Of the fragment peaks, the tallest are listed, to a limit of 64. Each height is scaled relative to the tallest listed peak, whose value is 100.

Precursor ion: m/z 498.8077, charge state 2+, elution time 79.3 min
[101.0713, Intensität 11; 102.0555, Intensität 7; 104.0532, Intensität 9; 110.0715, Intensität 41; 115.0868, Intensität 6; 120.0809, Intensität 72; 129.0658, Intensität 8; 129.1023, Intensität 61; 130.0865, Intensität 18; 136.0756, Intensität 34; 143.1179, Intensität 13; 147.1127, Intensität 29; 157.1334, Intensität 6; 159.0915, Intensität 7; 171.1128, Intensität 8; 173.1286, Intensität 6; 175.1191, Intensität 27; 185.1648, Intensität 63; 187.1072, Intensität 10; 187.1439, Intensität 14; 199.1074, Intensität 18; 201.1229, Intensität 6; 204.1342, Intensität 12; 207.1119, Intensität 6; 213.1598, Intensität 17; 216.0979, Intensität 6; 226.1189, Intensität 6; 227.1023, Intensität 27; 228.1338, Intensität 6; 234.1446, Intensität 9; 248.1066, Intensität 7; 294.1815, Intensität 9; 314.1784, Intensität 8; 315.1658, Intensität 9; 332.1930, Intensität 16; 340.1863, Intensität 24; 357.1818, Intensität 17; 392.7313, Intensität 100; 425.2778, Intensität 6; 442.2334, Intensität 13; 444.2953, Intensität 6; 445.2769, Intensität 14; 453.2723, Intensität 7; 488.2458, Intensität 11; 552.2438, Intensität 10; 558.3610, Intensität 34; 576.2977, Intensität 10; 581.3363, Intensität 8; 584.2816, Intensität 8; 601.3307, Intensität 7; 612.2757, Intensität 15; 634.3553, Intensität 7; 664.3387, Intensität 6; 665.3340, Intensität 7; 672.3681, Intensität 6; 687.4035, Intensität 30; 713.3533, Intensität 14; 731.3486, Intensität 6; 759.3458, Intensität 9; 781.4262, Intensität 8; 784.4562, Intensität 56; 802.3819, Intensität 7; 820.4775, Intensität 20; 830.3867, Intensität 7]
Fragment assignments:
- 147.1127: y1
- 204.1342: y2
- 332.1930: y3
- 445.2769: y4
- 558.3610: y5
- 687.4035: y6
- 784.4562: y7
- 392.7313: y7++
- 213.1598: b2
- 129.1023: y1-H2O
- 130.0865: y1-NH3
- 187.1072: y2-NH3
- 315.1658: y3-NH3
- 185.1648: a2
- 340.1863: int(LPE)
- 453.2723: int(LPEL)
- 101.0713: Q immonium
- 102.0555: E immonium
Candidate: VLPELIQGK (0.99)
Modified residues: none
Molecular formula: C46H81N11O13
Precursor error: -0.7 ppm
Share of listed intensity explained: 48%
Cleavages seen: 7 of 8
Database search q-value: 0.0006
Protein: BPI fold-containing family A member 1 (Bpifa1, P97361)
Protein positions: 236-244
Protein's organism: Mus musculus
Residues the ladder does not order: V1-L2

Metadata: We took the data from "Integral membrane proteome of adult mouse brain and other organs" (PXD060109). Organism of origin: Mus musculus. Digestion: trypsin.